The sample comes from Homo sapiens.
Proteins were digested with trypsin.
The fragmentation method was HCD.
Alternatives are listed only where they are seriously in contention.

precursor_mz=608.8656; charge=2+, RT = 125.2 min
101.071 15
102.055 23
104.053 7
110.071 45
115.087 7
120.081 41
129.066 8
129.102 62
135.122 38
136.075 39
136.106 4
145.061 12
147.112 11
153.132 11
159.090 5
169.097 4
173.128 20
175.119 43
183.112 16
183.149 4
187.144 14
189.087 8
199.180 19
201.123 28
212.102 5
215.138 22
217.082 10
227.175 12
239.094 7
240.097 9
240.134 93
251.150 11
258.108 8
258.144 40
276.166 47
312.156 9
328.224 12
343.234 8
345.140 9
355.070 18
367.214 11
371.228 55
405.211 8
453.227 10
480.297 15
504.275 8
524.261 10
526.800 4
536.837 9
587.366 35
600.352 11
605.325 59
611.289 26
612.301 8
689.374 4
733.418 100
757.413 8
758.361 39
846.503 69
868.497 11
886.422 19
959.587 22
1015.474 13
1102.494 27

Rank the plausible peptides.
[Carbamyl]-TLLIKTVETR
Confidence: 99%

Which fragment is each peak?
m/z 102.055: imm E
m/z 145.061: b1
m/z 173.128: int TV-CO
m/z 175.119: y1
m/z 183.112: int TV-H2O
m/z 199.180: int LL-CO
m/z 201.123: int TV
m/z 227.175: int LL
m/z 240.134: b2-H2O
m/z 258.144: b2
m/z 276.166: y2
m/z 343.234: a3
m/z 367.214: y6^2+
m/z 371.228: b3
m/z 405.211: y3
m/z 480.297: y8^2+
m/z 504.275: y4
m/z 536.837: y9^2+
m/z 600.352: precursor-NH3^2+
m/z 605.325: y5
m/z 733.418: y6
m/z 846.503: y7
m/z 959.587: y8

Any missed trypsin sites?
1 skipped, after K5.

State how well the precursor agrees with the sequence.
The theoretical value, m/z 608.8666, yields a relative error of -1.7 ppm.

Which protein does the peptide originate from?
Vimentin (VIM, P08670), residues 441 to 450.